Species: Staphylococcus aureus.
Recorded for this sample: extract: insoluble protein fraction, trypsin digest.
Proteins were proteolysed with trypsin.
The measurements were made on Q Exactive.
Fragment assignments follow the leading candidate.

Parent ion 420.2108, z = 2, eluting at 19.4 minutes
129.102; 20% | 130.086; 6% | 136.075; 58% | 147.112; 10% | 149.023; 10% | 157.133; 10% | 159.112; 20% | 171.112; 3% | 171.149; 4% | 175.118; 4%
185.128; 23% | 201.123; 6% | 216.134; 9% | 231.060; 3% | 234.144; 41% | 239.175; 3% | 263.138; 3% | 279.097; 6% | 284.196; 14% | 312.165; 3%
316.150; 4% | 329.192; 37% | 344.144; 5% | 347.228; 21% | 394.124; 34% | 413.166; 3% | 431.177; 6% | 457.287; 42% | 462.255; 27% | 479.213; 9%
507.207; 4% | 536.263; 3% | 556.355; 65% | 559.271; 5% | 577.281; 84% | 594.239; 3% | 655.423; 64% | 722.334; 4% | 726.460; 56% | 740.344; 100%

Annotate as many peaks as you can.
{"129.102": "y1-H2O", "130.086": "y1-NH3", "136.075": "Imm-Y", "147.112": "y1", "201.123": "IS internal", "216.134": "y2-H2O", "231.060": "DD internal", "234.144": "y2", "263.138": "b2", "279.097": "YD internal", "316.150": "DIS internal", "344.144": "DDI internal", "347.228": "y3", "394.124": "YDD internal", "431.177": "DDIS internal", "462.255": "y4", "507.207": "YDDI internal", "559.271": "y5-H2O", "577.281": "y5", "722.334": "y6-H2O", "740.344": "y6"}

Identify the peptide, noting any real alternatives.
VYDDISK
ID confidence: 99%
Also possible: -

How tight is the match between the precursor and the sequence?
The m/z calculates to 420.2109, so the error is -0.2 ppm.

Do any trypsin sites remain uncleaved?
No missed sites.

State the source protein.
Lipoprotein (lpl2_3, A0A380EDR7), residues 140 to 146 (shared; other genes: 2).

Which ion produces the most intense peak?
m/z 740.344, ion y6, the last 6 residues (YDDISK), charge 1+.